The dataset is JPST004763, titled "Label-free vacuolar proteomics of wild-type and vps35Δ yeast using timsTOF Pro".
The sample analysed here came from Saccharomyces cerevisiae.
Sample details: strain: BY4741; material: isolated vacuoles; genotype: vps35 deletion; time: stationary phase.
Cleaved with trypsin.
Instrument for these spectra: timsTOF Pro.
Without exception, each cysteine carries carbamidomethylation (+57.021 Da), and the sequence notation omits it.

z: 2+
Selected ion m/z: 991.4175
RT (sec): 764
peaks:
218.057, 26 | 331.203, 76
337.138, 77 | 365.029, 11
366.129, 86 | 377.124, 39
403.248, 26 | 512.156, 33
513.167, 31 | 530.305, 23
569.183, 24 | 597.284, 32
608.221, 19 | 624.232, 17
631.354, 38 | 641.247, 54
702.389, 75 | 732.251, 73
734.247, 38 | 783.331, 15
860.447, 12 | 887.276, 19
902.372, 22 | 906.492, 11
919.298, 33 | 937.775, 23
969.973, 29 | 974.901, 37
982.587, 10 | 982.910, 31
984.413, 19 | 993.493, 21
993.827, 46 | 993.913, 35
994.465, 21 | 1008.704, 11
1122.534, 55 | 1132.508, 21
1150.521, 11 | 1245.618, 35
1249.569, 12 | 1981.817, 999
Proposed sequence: CGFM[Oxidation]GYTECSAATQAGVR (confidence 0.90)
Molecular formula: C80H124N24O29S3 | Calculated mass: 1980.8128 Da | Mass error: +3.8 ppm | Explained intensity: 65% | Backbone bonds with an ion: 9 of 17 | Observed mass: 1980.820 Da
Fragment assignments: 218.057 is b2+ | 331.203 is y3+ | 337.138 is a3+ | 512.156 is b4+ | 530.305 is y5+ | 569.183 is b5+ | 631.354 is y6+ | 702.389 is y7+ | 732.251 is b6+ | 860.447 is y9+ | 982.910 is precursor-NH3++ | 1132.508 is y11-NH3+ | 1981.817 is precursor+